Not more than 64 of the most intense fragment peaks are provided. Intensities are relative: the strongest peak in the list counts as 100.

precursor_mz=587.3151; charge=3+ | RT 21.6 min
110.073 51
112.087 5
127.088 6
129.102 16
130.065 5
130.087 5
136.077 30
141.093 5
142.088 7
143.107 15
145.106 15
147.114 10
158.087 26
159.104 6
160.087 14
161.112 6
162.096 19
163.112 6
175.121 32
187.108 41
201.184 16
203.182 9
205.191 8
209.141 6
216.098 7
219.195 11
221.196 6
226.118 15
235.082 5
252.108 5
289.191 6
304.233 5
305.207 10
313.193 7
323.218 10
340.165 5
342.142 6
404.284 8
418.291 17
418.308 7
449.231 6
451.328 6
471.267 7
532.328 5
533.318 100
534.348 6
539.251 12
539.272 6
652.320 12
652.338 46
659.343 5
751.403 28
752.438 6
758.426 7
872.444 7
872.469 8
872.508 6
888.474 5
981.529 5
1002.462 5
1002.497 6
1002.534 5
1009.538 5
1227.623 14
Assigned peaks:
y1 +R: 175.121
y4 +YSN: 539.251
y5 +L: 652.338
y6 +V: 751.403
y7 +H: 888.474
y8 +N: 1002.497
y10 +PQ: 1227.623
b1 +[iTRAQ8plex]-L: 418.291
b2 +D: 533.318
b4 +PQ: 758.426
b5 +N: 872.469
b6 +H: 1009.538
a6: 981.529
internal PQ: 226.118
internal NH: 252.108
imm. H: 110.073
imm. R-17: 112.087
imm. Y: 136.077
tag ion: 305.207
Sequences that fit: {"[iTRAQ8plex]-LDPQNHVLYSNR": "99%"}
Modified residues: an iTRAQ 8-plex tag on the N-terminus | Calculated mass: 1758.9320 Da | Precursor mass error: -4.8 ppm | Explained intensity: 50% | Cleavages seen: 8 of 11 | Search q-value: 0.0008 | Protein match: Stress-induced-phosphoprotein 1 (STIP1, A0ABI8AM07) | Residues: 33-44

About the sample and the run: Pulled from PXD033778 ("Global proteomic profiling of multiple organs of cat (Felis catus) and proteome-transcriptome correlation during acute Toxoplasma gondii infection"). The biological material was derived from Felis catus. Experimental condition: time: 7 days post-infection. Cleavage enzyme: trypsin. Spectra from TripleTOF 5600.